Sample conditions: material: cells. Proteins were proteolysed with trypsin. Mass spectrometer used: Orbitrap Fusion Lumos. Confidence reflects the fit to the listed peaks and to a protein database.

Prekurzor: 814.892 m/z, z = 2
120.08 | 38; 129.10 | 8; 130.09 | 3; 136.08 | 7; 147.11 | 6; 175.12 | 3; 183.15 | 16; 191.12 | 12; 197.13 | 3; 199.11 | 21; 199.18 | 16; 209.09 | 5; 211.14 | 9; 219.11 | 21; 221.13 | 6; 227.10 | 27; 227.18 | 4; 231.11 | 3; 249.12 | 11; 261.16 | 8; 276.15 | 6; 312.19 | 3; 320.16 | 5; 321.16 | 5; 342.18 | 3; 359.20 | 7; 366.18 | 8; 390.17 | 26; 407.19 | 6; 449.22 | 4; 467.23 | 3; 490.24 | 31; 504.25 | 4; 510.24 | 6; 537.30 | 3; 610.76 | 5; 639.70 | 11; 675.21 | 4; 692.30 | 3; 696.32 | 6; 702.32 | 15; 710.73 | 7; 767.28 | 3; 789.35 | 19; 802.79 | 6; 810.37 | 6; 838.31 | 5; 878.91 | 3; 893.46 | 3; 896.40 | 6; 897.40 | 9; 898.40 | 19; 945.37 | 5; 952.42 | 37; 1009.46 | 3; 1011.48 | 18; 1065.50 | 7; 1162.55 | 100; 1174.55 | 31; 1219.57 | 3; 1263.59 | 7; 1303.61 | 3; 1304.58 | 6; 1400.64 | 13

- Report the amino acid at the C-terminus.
  Residue: arginine (R).

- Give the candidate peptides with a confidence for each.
  FAFTPIYSPDMPSR
Match confidence: 0.99

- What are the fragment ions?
  - 120.08: Imm-F
- 136.08: Imm-Y
- 175.12: y1
- 183.15: int(PI-CO)
- 191.12: a2
- 199.11: int(TP)
- 211.14: int(PI)
- 219.11: b2
- 221.13: int(FT-CO)
- 231.11: int(FT-H2O)
- 249.12: int(FT)
- 312.19: int(TPI)
- 320.16: int(AFT)
- 342.18: y3-NH3
- 359.20: y3
- 366.18: b3
- 449.22: b4-H2O
- 467.23: b4
- 490.24: y4
- 702.32: y6
- 789.35: y7
- 952.42: y8
- 1065.50: y9
- 1162.55: y10
- 1263.59: y11

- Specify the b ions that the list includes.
  b2, b3 and b4.

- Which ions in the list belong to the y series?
  y1, y3, y4, y6, y7, y8, y9, y10 and y11.

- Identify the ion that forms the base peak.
  The ion observed at m/z 1162.55 is y10. It represents the last 10 residues (PIYSPDMPSR), charge 1+.